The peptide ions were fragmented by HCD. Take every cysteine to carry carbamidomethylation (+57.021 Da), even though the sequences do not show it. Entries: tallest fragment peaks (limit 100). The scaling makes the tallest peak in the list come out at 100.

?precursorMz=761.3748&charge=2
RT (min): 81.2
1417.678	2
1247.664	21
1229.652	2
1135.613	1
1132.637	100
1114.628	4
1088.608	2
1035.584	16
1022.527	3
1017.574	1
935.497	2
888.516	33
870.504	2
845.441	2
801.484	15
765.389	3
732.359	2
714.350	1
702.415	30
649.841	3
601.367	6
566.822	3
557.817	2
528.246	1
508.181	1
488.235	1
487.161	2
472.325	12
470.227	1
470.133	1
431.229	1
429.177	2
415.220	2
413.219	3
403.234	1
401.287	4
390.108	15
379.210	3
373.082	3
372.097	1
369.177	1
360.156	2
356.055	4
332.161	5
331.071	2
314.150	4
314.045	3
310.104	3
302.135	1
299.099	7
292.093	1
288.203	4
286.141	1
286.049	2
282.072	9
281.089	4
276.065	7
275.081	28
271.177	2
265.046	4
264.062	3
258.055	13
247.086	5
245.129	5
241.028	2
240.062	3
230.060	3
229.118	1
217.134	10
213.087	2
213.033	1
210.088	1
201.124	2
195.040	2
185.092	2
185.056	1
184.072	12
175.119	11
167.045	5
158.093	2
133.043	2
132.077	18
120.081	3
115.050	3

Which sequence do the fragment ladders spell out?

Neutral mass 1520.735 Da (precursor m/z 761.3748, 2+).

From a start of water plus a proton (19.018), the y ions read from the C-terminal end:
y1 175.119: +156.101 = R
y2 288.203: +113.084 = L/I
y3 401.287: +113.084 = L/I
y4 472.325: +71.038 = A
y5 601.367: +129.042 = E
y6 702.415: +101.048 = T
y7 801.484: +99.069 = V
y8 888.516: +87.032 = S
y9 1035.584: +147.068 = F
y10 1132.637: +97.053 = P
y11 1247.664: +115.027 = D
Last y ion to whole peptide (MH+): 274.08 = a gap (could be C(+57.02) + N, in either order)

b series, N-terminal residue first, counted from a proton (1.007):
b2 275.081: +274.074 = a gap (could be C(+57.02) + N, in either order)
b3 390.108: +115.027 = D
b4 487.161: +97.053 = P

Sequence with mass gaps: <274.074>DPFSVTEALLR. I and L are not distinguished.

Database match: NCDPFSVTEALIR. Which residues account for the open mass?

- NC(+57.02): calculated 274.074, observed 274.074
Whole peptide: calculated 1520.729 Da, measured 1520.735.

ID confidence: 0.99
Peak assignments:
m/z 175.12: y1
m/z 288.20: y2
m/z 401.29: y3
m/z 472.33: y4
m/z 601.37: y5
m/z 702.42: y6
m/z 801.48: y7
m/z 888.52: y8
m/z 1035.58: y9
m/z 1132.64: y10
m/z 566.82: y10^2
m/z 1247.66: y11
m/z 275.08: b2
m/z 390.11: b3
m/z 487.16: b4
m/z 158.09: y1-NH3
m/z 271.18: y2-NH3
m/z 870.50: y8-H2O
m/z 1017.57: y9-H2O
m/z 1114.63: y10-H2O
m/z 557.82: y10-H2O^2
m/z 1229.65: y11-H2O
m/z 258.06: b2-NH3
m/z 372.10: b3-H2O
m/z 373.08: b3-NH3
m/z 470.13: b4-NH3
m/z 247.09: a2
m/z 185.09: int(DP-CO)
m/z 201.12: int(VT)
m/z 213.09: int(DP)
m/z 217.13: int(PF-CO)
m/z 245.13: int(PF)
m/z 276.07: int(CD)
m/z 302.14: int(TEA)
m/z 314.15: int(PFS-H2O)
m/z 332.16: int(PFS)
m/z 360.16: int(DPF)
m/z 415.22: int(TEAL)
m/z 431.23: int(PFSV)
m/z 120.08: imm F
m/z 133.04: imm C(cam)